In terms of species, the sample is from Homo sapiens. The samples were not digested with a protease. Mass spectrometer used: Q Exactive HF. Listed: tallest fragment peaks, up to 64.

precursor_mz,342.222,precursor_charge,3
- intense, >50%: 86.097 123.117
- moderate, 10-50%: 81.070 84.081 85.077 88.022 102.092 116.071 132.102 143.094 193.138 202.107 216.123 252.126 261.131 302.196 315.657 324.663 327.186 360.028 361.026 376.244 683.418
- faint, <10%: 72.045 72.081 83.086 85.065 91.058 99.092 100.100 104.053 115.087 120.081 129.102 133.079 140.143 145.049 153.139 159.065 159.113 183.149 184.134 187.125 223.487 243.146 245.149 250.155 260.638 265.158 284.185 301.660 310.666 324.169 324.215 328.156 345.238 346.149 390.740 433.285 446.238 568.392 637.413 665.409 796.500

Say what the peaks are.
imm L/I 86.10, y1 132.10, imm K-NH3 84.08, b6 683.42, b7^2 390.74, b6-H2O 665.41, b5 568.39

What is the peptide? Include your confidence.
1. RIKIGDPLL: 95%